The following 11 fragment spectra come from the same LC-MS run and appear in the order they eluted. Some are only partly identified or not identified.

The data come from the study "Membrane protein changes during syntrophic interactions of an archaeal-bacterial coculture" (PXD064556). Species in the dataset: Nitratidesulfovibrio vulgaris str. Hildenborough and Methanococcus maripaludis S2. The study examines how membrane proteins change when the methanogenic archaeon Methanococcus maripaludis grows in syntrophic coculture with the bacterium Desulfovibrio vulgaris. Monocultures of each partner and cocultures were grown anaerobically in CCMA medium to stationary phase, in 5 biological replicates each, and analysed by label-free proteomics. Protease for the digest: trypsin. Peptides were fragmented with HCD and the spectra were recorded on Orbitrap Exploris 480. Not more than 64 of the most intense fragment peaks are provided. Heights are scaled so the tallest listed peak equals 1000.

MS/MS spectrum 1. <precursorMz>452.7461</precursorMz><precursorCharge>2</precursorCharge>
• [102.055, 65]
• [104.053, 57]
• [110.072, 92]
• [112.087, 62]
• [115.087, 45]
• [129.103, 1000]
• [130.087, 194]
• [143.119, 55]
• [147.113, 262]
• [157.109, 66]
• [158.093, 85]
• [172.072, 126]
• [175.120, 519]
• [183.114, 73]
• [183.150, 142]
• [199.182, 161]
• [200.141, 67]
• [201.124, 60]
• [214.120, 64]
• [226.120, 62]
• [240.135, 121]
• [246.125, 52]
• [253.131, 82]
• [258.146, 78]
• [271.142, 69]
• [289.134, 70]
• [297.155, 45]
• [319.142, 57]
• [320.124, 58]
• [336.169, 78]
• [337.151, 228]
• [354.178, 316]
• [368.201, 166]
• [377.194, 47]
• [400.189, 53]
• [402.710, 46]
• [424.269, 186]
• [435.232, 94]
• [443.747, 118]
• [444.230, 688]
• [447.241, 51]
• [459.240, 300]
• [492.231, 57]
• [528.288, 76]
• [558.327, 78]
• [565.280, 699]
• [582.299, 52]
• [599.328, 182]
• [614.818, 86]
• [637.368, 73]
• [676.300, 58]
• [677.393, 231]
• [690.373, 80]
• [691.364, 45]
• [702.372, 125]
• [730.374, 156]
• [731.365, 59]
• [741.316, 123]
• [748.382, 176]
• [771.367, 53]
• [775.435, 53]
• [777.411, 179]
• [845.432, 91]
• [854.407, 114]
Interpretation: RGNSIAMR [0.99]
Monoisotopic mass: 903.4709 Da; Bonds covered: 5 of 7; Precursor neutral mass: 903.478 Da
Ions assigned: 104.05 imm(M) | 112.09 imm(R-NH3) | 157.11 y1-H2O | 158.09 y1-NH3 | 175.12 y1 | 289.13 y2-NH3 | 377.19 y3 | 444.23 precursor-NH3^2 | 528.29 b5 | 582.30 b6-NH3 | 599.33 b6 | 691.36 y6 | 702.37 a7 | 730.37 b7 | 731.37 y7-NH3 | 748.38 y7

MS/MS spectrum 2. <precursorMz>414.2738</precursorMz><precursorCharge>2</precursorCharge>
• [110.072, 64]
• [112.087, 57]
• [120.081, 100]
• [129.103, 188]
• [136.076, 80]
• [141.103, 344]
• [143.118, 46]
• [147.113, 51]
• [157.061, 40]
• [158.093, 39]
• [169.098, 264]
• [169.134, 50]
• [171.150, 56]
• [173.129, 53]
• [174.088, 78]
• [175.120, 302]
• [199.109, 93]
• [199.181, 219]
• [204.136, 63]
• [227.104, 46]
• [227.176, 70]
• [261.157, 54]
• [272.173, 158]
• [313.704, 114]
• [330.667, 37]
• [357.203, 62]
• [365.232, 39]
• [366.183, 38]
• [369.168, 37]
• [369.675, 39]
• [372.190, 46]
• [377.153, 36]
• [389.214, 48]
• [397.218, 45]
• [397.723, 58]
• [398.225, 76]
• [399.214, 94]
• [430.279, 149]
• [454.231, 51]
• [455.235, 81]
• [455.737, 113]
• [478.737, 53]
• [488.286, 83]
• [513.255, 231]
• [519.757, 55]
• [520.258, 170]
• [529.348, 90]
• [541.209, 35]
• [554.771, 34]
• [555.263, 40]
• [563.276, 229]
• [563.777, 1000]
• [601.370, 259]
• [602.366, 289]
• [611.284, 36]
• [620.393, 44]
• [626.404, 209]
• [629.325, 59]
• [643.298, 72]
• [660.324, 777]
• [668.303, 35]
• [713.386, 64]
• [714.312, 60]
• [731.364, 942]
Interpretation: IIIVQNK [0.45] or ILIVQNK [0.45]
The sequence fits with Ile and with Leu.
Precursor neutral mass: 826.533 Da
Ions assigned, taking the likeliest candidate: 129.10 y1-H2O | 147.11 y1 | 199.18 a2 | 227.18 b2 | 261.16 y2 | 372.19 y3-NH3 | 389.21 y3 | 488.29 y4 | 601.37 y5

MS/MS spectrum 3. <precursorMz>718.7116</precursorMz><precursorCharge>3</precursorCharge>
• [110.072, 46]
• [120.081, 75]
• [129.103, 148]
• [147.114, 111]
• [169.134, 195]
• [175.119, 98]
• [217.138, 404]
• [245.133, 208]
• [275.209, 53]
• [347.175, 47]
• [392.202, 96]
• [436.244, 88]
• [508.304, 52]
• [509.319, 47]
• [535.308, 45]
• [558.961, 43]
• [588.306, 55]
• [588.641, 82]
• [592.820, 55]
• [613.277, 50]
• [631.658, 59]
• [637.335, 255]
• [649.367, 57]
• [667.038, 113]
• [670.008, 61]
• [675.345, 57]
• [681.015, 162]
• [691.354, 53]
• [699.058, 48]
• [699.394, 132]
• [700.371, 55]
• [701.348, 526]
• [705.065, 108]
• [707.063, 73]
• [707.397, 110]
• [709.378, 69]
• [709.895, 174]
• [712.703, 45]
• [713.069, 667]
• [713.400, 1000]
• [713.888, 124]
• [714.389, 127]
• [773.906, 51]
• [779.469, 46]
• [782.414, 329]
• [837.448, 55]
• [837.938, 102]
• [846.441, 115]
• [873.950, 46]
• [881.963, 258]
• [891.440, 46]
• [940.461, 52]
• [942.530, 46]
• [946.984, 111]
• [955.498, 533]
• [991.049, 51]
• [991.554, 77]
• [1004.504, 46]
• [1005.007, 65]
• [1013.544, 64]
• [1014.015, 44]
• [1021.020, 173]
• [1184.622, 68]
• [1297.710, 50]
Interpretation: IMFAQHELGNAYNRPHKK [0.99]
Monoisotopic mass: 2153.0953 Da; Bonds covered: 13 of 17; Precursor neutral mass: 2153.113 Da
Ions assigned: 110.07 imm(H) | 120.08 imm(F) | 129.10 y1-H2O | 147.11 y1 | 217.14 a2 | 245.13 b2 | 275.21 y2 | 347.18 FAQ internal | 392.20 b3 | 509.32 y4 | 588.31 y15^3 | 588.64 y15^3+i | 592.82 y10^2 | 637.34 y16^3 | 649.37 y11^2 | 681.02 y17^3 | 712.70 precursor-H2O^3 | 713.89 y12^2 | 714.39 y12^2+i | 773.91 y13-NH3^2 | 779.47 y6 | 782.41 y13^2 | 837.45 y14-H2O^2 | 837.94 y14-NH3^2 | 846.44 y14^2 | 881.96 y15^2 | 940.46 b16^2 | 942.53 y7 | 946.98 y16-NH3^2 | 955.50 y16^2 | 1004.50 b17^2 | 1005.01 b17^2+i | 1021.02 y17^2 | 1184.62 y10 | 1297.71 y11

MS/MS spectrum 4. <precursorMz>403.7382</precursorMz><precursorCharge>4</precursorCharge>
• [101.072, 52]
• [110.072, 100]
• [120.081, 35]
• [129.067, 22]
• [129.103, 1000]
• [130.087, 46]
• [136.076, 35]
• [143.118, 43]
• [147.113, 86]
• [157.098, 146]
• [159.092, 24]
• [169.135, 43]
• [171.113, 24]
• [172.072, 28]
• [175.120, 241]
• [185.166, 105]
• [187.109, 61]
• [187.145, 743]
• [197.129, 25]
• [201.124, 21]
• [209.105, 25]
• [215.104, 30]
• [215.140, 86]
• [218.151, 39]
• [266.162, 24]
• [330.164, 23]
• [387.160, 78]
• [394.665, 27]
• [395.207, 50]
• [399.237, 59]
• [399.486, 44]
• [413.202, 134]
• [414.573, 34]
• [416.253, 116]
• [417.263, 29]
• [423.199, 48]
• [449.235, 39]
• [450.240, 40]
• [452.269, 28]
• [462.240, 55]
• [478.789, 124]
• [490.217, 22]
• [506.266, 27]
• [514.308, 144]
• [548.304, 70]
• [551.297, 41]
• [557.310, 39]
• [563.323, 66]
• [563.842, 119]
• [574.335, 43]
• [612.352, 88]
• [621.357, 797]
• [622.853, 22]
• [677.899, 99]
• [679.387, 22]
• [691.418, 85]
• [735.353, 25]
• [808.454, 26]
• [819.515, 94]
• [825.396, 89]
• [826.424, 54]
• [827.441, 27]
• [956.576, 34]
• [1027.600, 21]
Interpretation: GVTIDVAHKKFPTAK [0.99]
Monoisotopic mass: 1610.9144 Da; Bonds covered: 12 of 14; Precursor neutral mass: 1610.924 Da
Ions assigned: 110.07 imm(H) | 120.08 imm(F) | 129.10 a2 | 130.09 y1-NH3 | 143.12 VA-CO internal | 147.11 y1 | 157.10 b2 | 171.11 VA internal | 187.11 DV-CO internal | 187.15 TI-CO internal | 197.13 TI-H2O internal | 201.12 y2-NH3 | 209.11 AH internal | 215.10 DV internal | 215.14 TI internal | 218.15 y2 | 266.16 HK internal | 399.24 precursor-H2O^4 | 399.49 precursor-H2O^4+i | 414.57 y11^3 | 416.25 y4 | 423.20 DVAH internal | 452.27 y12^3 | 478.79 y8^2 | 514.31 y9^2 | 563.32 y5 | 563.84 y10^2 | 612.35 y11-H2O^2 | 621.36 y11^2 | 677.90 y12^2 | 691.42 y6 | 819.52 y7 | 956.58 y8 | 1027.60 y9

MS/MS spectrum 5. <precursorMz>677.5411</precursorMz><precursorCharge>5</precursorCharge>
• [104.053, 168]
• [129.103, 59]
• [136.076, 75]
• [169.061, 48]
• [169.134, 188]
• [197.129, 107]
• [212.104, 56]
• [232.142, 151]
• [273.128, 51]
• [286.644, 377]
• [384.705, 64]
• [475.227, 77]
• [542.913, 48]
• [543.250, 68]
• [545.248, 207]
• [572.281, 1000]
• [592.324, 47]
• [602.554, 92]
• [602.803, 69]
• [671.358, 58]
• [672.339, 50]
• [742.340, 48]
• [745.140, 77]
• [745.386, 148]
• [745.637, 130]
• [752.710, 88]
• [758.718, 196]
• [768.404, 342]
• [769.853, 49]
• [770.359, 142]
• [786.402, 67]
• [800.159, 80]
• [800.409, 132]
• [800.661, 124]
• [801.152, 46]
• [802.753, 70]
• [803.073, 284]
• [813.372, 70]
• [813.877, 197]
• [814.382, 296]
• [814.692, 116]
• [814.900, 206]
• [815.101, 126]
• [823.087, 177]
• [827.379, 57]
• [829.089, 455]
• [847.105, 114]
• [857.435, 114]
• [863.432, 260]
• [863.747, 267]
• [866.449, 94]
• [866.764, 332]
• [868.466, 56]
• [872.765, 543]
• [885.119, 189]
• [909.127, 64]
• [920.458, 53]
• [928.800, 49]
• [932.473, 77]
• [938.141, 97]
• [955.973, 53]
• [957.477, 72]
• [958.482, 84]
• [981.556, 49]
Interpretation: EGGYRPAGGPPRPGGAPRPGGFGGAPGGMPVPGADGR [0.90]
Monoisotopic mass: 3382.6490 Da; Bonds covered: 9 of 36; Precursor neutral mass: 3382.669 Da
Ions assigned: 104.05 imm(M) | 136.08 imm(Y) | 169.06 b2-H2O | 169.13 PV-CO internal | 197.13 PV internal | 212.10 GGP internal | 232.14 y2 | 273.13 b5-H2O^2 | 286.64 y6^2 | 384.71 y8^2 | 475.23 y5 | 545.25 b5-H2O | 572.28 y6 | 671.36 y7 | 758.72 b25^3 | 768.40 y8 | 770.36 b8-H2O | 827.38 b9-H2O | 829.09 b28^3 | 847.11 y28^3 | 857.44 b18-NH3^2 | 872.77 b29^3 | 885.12 y30^3 | 938.14 b31^3

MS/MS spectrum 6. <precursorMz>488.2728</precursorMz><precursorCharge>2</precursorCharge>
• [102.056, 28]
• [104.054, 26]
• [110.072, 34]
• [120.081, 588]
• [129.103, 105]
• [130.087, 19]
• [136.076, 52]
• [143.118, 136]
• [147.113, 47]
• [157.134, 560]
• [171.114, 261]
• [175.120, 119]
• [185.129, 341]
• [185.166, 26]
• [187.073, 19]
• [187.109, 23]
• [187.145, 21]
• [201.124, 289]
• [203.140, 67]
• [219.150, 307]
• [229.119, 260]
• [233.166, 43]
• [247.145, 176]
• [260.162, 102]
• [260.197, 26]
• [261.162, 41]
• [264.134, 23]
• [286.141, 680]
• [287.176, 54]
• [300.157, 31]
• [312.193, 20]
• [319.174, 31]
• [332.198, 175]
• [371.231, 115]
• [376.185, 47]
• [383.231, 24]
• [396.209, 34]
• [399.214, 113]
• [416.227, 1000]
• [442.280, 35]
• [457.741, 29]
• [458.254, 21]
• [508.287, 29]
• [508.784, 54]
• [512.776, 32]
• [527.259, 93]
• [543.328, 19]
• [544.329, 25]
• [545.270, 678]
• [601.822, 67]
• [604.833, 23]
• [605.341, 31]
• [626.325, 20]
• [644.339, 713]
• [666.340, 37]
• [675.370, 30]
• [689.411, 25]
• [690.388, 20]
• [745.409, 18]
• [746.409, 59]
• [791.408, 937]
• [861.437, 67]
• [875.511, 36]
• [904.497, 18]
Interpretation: ALFVEPGSR [0.90]
Monoisotopic mass: 974.5185 Da; Bonds covered: 7 of 8; Precursor neutral mass: 974.531 Da
Ions assigned: 102.06 imm(E) | 120.08 imm(F) | 157.13 a2 | 175.12 y1 | 185.13 b2 | 201.12 VE-CO internal | 219.15 FV-CO internal | 229.12 VE internal | 233.17 LF-CO internal | 247.15 FV internal | 261.16 LF internal | 264.13 y5-H2O^2 | 319.17 y3 | 332.20 b3 | 376.19 FVE internal | 396.21 y7^2 | 416.23 y4 | 527.26 y5-H2O | 545.27 y5 | 626.33 y6-H2O | 644.34 y6 | 791.41 y7 | 904.50 y8

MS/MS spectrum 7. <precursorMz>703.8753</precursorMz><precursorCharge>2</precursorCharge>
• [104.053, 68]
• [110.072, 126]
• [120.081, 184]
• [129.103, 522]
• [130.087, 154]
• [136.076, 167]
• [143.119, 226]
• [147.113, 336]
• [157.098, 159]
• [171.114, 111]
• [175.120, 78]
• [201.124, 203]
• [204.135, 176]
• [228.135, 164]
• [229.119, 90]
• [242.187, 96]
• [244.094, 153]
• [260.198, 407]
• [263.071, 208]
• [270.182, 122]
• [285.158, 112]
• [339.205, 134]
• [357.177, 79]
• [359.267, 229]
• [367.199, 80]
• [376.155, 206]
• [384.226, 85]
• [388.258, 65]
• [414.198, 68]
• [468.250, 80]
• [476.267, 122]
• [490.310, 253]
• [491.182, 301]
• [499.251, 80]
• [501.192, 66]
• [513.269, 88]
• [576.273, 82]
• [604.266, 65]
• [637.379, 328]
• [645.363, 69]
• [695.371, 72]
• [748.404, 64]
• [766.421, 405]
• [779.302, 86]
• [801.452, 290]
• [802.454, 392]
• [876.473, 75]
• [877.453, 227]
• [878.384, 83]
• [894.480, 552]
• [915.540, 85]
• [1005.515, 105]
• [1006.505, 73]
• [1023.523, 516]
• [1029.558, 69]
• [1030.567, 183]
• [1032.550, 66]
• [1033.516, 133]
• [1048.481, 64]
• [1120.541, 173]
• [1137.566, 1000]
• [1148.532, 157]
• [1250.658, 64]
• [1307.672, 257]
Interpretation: VGINEQEFMVLK [0.99]
Monoisotopic mass: 1405.7275 Da; Bonds covered: 11 of 11; Precursor neutral mass: 1405.736 Da
Ions assigned: 104.05 imm(M) | 120.08 imm(F) | 129.10 a2 | 130.09 y1-NH3 | 143.12 GI-CO internal | 147.11 y1 | 157.10 b2 | 171.11 GI internal | 228.14 IN internal | 242.19 a3 | 244.09 NE internal | 260.20 y2 | 270.18 b3 | 285.16 GIN internal | 357.18 INE internal | 359.27 y3 | 367.20 b4-NH3 | 384.23 b4 | 414.20 GINE internal | 490.31 y4 | 501.19 NEQE internal | 513.27 b5 | 637.38 y5 | 748.40 y6-H2O | 766.42 y6 | 876.47 y7-H2O | 877.45 y7-NH3 | 894.48 y7 | 1005.52 y8-H2O | 1006.51 y8-NH3 | 1023.52 y8 | 1048.48 b9 | 1120.54 y9-NH3 | 1137.57 y9 | 1250.66 y10 | 1307.67 y11
Looks chimeric with: DLM[Oxidation]DIVGGAEALKG/2 at m/z 702.86, with 204.14 y2 | 229.12 b2 | 376.16 b3 | 388.26 y4 | 491.18 b4 | 604.27 b5 | 645.36 y7 | 801.45 y9 | 1029.56 y11

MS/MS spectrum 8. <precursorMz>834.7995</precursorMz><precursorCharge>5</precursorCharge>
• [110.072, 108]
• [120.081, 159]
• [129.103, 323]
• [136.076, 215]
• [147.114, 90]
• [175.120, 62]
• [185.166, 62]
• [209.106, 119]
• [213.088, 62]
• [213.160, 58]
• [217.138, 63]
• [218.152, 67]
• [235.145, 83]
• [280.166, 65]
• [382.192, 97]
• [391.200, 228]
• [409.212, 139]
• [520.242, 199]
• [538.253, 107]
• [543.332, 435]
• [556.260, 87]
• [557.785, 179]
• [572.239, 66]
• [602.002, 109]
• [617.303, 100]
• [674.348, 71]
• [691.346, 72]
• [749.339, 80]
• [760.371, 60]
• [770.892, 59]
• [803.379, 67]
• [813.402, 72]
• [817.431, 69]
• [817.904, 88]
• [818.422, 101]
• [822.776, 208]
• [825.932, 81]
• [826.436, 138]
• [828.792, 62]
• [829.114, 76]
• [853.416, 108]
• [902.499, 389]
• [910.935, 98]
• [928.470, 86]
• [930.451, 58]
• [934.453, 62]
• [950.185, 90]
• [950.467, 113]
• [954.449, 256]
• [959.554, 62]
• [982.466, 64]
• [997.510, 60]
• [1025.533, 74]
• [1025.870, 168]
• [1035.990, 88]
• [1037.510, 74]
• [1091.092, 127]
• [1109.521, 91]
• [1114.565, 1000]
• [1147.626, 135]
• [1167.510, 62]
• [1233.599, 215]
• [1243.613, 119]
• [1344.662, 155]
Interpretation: LMHAYDDMGHVNIKIVDFYSDADASKPWFEGNDAVAK [0.90]
Monoisotopic mass: 4168.9299 Da; Bonds covered: 14 of 36; Precursor neutral mass: 4168.961 Da
Ions assigned: 110.07 imm(H) | 120.08 imm(F) | 129.10 y1-H2O | 136.08 imm(Y) | 147.11 y1 | 217.14 a2 | 218.15 y2 | 382.19 b3 | 617.30 y11^2 | 674.35 y7 | 749.34 b13^2 | 813.40 b14^2 | 817.90 y15^2 | 853.42 y16^2 | 910.94 y17^2 | 950.47 y9 | 954.45 y18^2 | 1035.99 y19^2 | 1109.52 y20^2 | 1233.60 y11 | 1344.66 y12-NH3

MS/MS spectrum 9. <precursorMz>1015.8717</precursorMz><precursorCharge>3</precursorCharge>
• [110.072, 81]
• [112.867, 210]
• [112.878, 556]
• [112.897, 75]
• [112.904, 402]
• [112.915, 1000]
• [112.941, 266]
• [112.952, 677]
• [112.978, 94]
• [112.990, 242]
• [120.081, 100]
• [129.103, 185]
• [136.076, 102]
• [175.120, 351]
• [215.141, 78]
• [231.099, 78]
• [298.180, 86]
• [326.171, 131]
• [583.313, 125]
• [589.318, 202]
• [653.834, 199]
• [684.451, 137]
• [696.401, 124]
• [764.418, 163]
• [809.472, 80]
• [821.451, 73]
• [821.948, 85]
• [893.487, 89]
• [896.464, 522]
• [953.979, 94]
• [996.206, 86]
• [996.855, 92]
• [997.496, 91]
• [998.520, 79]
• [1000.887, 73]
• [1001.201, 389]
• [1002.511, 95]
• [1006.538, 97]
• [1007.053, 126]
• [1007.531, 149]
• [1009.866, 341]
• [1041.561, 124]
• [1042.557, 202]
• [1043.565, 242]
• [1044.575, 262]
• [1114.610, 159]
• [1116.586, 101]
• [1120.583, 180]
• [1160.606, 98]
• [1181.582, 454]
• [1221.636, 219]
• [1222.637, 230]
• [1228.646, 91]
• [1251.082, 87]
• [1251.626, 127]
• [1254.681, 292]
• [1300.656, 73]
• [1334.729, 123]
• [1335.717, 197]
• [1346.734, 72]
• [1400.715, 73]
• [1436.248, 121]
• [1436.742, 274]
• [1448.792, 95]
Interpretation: LTTLVRPASAEDAATLEEGREMLMTLAR [0.90]
Monoisotopic mass: 3044.5635 Da; Bonds covered: 9 of 27; Precursor neutral mass: 3044.593 Da
Ions assigned: 175.12 y1 | 215.14 b2 | 298.18 b3-H2O | 589.32 y10^2 | 653.83 y11^2 | 684.45 b6 | 896.46 y16^2 | 953.98 y17^2 | 1009.87 precursor-H2O^3 | 1041.56 b20^2 | 1160.61 y10-NH3 | 1181.58 y22^2 | 1254.68 b12 | 1300.66 y24-NH3^2 | 1400.72 b26^2 | 1436.25 b27^2 | 1436.74 b27^2+i

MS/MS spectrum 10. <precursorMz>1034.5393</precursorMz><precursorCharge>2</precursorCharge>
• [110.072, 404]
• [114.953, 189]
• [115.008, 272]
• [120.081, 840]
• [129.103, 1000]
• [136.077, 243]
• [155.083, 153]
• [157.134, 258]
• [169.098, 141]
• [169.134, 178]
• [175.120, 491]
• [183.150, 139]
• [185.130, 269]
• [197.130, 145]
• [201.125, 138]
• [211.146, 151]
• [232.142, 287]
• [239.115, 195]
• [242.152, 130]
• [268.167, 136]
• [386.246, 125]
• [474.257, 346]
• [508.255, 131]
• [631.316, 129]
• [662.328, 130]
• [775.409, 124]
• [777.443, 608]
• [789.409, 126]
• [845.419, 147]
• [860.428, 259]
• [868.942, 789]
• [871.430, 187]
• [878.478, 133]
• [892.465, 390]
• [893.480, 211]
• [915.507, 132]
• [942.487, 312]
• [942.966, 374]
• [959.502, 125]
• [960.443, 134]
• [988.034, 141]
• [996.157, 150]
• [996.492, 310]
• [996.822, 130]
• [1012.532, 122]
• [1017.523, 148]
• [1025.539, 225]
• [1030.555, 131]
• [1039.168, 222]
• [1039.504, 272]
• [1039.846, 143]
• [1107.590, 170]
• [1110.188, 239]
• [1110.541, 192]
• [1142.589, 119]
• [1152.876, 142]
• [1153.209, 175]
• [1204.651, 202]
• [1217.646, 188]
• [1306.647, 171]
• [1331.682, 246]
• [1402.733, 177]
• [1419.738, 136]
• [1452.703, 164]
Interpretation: ALFPGISFEVDDIRFEGR [0.90]
Monoisotopic mass: 2067.0425 Da; Bonds covered: 7 of 17; Precursor neutral mass: 2067.064 Da
Ions assigned: 120.08 imm(F) | 157.13 a2 | 175.12 y1 | 185.13 b2 | 232.14 y2 | 268.17 PGI internal | 508.26 y4 | 631.32 PGISFE internal | 777.44 y6 | 860.43 y15-NH3^2 | 868.94 y15^2 | 892.47 y7 | 1025.54 precursor-H2O^2

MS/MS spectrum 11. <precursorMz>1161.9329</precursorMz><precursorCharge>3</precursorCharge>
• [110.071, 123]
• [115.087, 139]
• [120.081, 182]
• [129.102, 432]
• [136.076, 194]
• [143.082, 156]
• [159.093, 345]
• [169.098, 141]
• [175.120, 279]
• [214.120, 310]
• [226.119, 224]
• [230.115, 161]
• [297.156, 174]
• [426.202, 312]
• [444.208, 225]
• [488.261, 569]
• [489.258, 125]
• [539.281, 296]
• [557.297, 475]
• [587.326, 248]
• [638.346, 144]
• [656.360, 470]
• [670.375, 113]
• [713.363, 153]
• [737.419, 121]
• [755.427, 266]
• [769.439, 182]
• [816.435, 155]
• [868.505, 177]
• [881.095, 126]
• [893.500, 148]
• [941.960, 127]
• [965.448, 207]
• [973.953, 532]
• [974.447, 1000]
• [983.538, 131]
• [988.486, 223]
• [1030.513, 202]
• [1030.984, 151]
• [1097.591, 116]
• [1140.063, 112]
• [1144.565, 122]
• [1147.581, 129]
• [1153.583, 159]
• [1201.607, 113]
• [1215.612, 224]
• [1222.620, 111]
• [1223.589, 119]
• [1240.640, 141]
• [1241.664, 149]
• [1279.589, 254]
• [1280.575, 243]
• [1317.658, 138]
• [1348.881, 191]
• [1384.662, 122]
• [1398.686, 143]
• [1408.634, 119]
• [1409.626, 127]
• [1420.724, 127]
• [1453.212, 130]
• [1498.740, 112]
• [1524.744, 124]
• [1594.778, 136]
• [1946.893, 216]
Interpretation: SAAVDLVVIDSVAALIPQAELEGSM[Oxidation]GDTQVGGQAR [0.90]
Monoisotopic mass: 3482.7563 Da; Bonds covered: 15 of 34; Precursor neutral mass: 3482.777 Da
Ions assigned: 115.09 AA-CO internal | 143.08 AA internal | 175.12 y1 | 214.12 VGG internal | 226.12 PQ internal | 230.12 b3 | 297.16 PQA internal | 426.20 b5-H2O | 444.21 b5 | 488.26 y5 | 539.28 b6-H2O | 557.30 b6 | 587.33 y6 | 638.35 b7-H2O | 656.36 b7 | 737.42 b8-H2O | 755.43 b8 | 816.44 y8 | 868.51 b9 | 965.45 y19-NH3^2 | 973.95 y19^2 | 974.45 y19^2+i | 983.54 b10 | 988.49 y10 | 1279.59 y13 | 1408.63 y14 | 1409.63 y14+i | 1946.89 y19